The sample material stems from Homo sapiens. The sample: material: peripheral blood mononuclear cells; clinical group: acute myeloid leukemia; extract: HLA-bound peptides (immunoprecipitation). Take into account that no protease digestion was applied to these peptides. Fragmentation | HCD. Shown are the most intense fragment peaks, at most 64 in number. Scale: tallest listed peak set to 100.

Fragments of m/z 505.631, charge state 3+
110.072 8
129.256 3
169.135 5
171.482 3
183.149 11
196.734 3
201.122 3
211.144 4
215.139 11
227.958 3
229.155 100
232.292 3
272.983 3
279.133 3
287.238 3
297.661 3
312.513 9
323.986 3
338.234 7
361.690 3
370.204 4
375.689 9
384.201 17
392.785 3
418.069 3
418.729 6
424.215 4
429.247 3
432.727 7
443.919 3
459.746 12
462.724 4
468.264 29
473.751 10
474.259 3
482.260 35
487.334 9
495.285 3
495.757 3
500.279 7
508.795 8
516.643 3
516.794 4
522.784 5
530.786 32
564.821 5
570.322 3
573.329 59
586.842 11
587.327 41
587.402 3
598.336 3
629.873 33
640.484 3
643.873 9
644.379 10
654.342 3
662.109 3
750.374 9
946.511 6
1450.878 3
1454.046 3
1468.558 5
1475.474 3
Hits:
#1 RTSREHPVPLLPI (0.99)
PTMs: none
Chemical formula: C68H115N21O18
Theoretical neutral mass: 1513.8729 Da
Intensity explained: 47%
Bonds covered: 6 of 12
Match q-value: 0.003
Protein match: Hematopoietic lineage cell-specific protein (HCLS1, P14317)
Organism: Homo sapiens
Neutral mass: 1513.871 Da
Order taken from the database: R1-H6, P12-I13
Assignments: y(2) at 229.155; b(6)++ at 384.201; b(7)++ at 432.727; b(8)++ at 482.260; b(9)++ at 530.786; b(10)++ at 587.327; b(11)++ at 643.873; y(2)-H2O at 211.144; b(6)-NH3 at 750.374; b(6)-NH3++ at 375.689; b(7)-NH3++ at 424.215; b(8)-NH3++ at 473.751; immonium H at 110.072; b(11)++ M+1 at 644.379